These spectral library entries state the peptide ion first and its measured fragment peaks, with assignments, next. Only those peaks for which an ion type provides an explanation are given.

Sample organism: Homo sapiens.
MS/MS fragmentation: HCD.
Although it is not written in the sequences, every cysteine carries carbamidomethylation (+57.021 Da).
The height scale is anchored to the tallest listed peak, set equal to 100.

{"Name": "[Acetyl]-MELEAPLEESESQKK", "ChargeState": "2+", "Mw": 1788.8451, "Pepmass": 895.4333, "mz": [129.10,130.09,146.06,147.11,174.06,183.15,201.09,211.14,215.14,225.12,243.13,275.21,303.10,314.17,340.19,354.17,372.18,385.26,388.19,398.17,411.23,416.19,469.23,490.30,545.23,579.29,587.80,616.27,619.35,623.32,678.84,679.34,687.84,706.38,744.38,808.91,817.41,835.42,964.46,1077.55,1156.59,1157.58,1174.60,1227.63,1245.64,1356.67,1374.68,1487.76], "I": [6,3,9,5,28,3,2,1,5,5,21,3,68,4,5,9,13,1,11,2,1,56,7,9,43,1,21,8,1,12,1,1,4,10,5,1,1,10,16,9,7,6,100,1,36,4,18,2], "ann": ["y1-18","y1-17","a1","y1","b1","internal PL-28","internal EA","internal PL","internal EL-28","internal EL-18","internal EL","y2","b2","internal LEA","internal PLE","internal ELE-18","internal ELE","y3-18","a3","b3-18","internal LEAP","b3","internal PLEE","y4","b4","y10-17^2","y10^2","b5","y5","y11^2","y12-18^2","y12-18^2 iso1","y12^2","y6","y13^2","y14^2","y7-18","y7","y8","y9","y10-18","y10-17","y10","y11-18","y11","y12-18","y12","y13"]}
Certainty: 0.99

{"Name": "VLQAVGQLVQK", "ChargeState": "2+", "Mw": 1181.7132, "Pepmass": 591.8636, "mz": [84.04,84.08,86.10,101.07,129.10,130.09,147.11,172.11,185.16,200.10,213.16,242.15,257.16,258.14,275.17,285.16,299.17,313.19,341.22,374.24,398.24,412.26,487.32,672.40,696.40,771.47,842.51,953.54,970.57], "I": [18,7,100,53,22,12,32,6,73,16,32,20,9,14,21,6,18,7,30,19,10,20,13,65,6,39,56,21,17], "ann": ["imm Q-17","imm K-17","imm L/I","imm Q","y1-18","y1-17","y1","internal QA-28","a2","internal QA","b2","internal LQ","y2-18","y2-17","y2","internal VGQ","internal QAV","internal LQA","b3","y3","internal VGQL","b4","y4","y6","b7","y7","y8","y9-17","y9"]}
Certainty: 0.99

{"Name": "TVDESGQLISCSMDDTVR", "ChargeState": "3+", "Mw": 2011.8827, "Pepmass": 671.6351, "mz": [101.07,102.06,104.05,133.04,173.13,175.12,183.11,201.12,375.23,605.29,717.30,736.33,812.37,813.36,823.37,830.39,926.44,983.39,1070.42,1183.49], "I": [31,31,20,17,93,63,15,71,20,28,23,36,23,15,66,31,26,31,100,19], "ann": ["imm Q","imm E","imm M","imm C(cam)","a2","y1","b2-18","b2","y3","y5","b7","y6","b8-18","b8-17","y7","b8","b9-17","y8","y9","y10"]}
Certainty: 0.99